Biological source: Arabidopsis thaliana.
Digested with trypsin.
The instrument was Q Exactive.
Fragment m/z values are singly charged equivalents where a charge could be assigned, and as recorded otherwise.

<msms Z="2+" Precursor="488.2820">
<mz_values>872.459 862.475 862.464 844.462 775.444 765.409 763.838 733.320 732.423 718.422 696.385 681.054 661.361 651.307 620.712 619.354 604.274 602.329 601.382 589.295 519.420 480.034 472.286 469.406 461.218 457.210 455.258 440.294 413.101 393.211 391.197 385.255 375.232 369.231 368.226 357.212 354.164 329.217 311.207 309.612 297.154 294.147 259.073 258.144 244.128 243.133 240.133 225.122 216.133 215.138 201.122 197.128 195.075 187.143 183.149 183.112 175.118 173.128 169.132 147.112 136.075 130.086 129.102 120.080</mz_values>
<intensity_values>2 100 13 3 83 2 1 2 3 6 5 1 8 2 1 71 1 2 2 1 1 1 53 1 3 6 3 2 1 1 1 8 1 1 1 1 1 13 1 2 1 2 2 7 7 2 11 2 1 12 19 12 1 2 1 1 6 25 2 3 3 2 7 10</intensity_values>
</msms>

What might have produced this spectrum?
1. ISGVFPVTR (prob. 90%)

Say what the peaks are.
immonium F (120.080), PV-CO internal (169.132), a2 (173.128), y1 (175.118), b2-H2O (183.112), PV internal (197.128), b2 (201.122), b3-H2O (240.133), SGV internal (244.128), b3 (258.144), a4 (329.217), b4 (357.212), y3 (375.232), SGVF internal (391.197), y4-NH3 (455.258), y4 (472.286), y5-NH3 (602.329), y5 (619.354), y6 (718.422), y7 (775.444), y8-H2O (844.462), y8 (862.475)

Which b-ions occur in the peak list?
b2, b3 and b4.

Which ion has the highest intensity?
mz=862.475; ion=y8; description=the last 8 residues (SGVFPVTR), charge 1+